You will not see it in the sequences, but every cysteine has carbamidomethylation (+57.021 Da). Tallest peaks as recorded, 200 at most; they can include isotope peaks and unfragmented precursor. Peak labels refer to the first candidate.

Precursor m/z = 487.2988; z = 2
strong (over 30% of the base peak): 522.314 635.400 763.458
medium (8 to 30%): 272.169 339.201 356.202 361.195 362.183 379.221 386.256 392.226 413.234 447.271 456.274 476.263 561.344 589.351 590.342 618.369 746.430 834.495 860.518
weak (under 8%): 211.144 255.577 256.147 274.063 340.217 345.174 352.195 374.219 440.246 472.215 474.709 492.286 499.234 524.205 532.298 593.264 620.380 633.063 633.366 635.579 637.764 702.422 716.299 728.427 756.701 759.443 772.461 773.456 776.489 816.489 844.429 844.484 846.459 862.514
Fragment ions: y2+ +PR = 272.169, y4+ +HI = 522.314, y5+ +I = 635.400, y6+ +Q = 763.458, y7+ +A = 834.495, b2+ +[Delta:H(2)C(2)]-LA = 211.144, b3+ +Q = 339.201, b5+ +IH = 589.351, b6+ +I = 702.422, y5-NH3+ = 618.369, y6-NH3+ = 746.430
Top candidate: [Delta:H(2)C(2)]-LAQIHIPR
Conf.: good, 85%
Close rivals: something unlisted, speculative, 15%
Error: -3.9 ppm
Share of listed intensity explained: 58%
Cleavages seen: 6 of 7
Species: Mus musculus
Measured neutral mass: 972.583 Da
Residues whose order the peaks leave open: P7-R8

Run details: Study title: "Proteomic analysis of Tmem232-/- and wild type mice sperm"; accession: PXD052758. Organism(s): Mus musculus. Experimental condition: material: sperm from caudal epididymis; time: 8 weeks old; multiplexed genotypes: Tmem232 knockout and wild type. Protease used: trypsin. Acquisition instrument: timsTOF Pro. Peaks come from MaxQuant's processed lists, in which most multiply charged fragments are given as 1+.